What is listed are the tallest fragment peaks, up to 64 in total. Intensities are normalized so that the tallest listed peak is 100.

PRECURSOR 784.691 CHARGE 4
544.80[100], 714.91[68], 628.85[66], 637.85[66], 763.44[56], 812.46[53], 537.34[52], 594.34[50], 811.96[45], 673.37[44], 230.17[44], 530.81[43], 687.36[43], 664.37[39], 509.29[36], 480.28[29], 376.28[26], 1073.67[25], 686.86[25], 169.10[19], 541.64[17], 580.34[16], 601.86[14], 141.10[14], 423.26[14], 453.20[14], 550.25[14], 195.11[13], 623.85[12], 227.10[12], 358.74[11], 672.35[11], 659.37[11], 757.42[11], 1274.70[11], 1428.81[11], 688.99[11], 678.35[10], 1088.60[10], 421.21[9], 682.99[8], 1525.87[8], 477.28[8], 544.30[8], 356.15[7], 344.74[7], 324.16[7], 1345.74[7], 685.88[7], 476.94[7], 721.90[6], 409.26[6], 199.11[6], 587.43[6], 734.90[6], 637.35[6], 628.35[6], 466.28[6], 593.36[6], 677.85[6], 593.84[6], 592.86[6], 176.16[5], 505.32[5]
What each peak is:
141.10: internal AP-CO
169.10: internal AP
195.11: internal PP
199.11: internal PE-CO
227.10: internal PE
230.17: intact tag
324.16: internal PPE
356.15: internal PEE
358.74: b2 2+
376.28: y1
421.21: internal PPPE
423.26: b3 2+
453.20: internal PPEE
476.94: y8 3+
477.28: y8 3+ isotope
480.28: b4 2+
505.32: y2
509.29: y9 3+
537.34: y5 2+
541.64: y10 3+
544.80: b5 2+
550.25: internal PPPEE
587.43: b1
592.86: y6-H2O 2+
593.36: y6-H2O 2+ isotope
594.34: b6 2+
601.86: y6 2+
628.85: b7-H2O 2+
637.85: b7 2+
664.37: b8-H2O 2+
673.37: b8 2+
714.91: y8 2+
721.90: b9 2+
757.42: b10 2+
763.44: y9 2+
811.96: y10 2+
812.46: y10 2+ isotope
1073.67: y5
1088.60: b5
1274.70: b7
1345.74: b8
1428.81: y8
1525.87: y9
Ranking:
1. (tmt)-K(tmt)EENEVSAPAPPPEEPNK(tmt)EK(tmt): 99%
Mods: a TMT 6/10/11-plex tag on the N-terminus, a TMT 6/10/11-plex tag on K1, a TMT 6/10/11-plex tag on K18 and a TMT 6/10/11-plex tag on K20
Calculated mass: 3134.7271 Da
Intensity explained: 81%
Bonds covered: 16 of 19
Measured neutral mass: 3134.735 Da
Residues the ladder does not order: P13-E14, P16-K18

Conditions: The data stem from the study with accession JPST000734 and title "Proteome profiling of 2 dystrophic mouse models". In terms of species, the sample is from Mus musculus. Muscle cryosections lysed in SDS, filter-aided digestion with trypsin, TMT10plex labelling, IPG-IEF pH 3.7-4.9 peptide fractionation; nanoLC C18 with DMSO/formic acid gradient, Q Exactive data-dependent top-5 HCD. Sample details: strain: C57BL/6 background; material: tibialis anterior muscle; health: mixed: healthy and Duchenne muscular dystrophy models; time: 80 weeks of age; multiplexed genotypes: wild type, mdx, mdx52 (3 mice each); fraction: IEF fraction 54. The proteins underwent trypsin digestion. The instrument was Q Exactive, and the fragmentation method was HCD.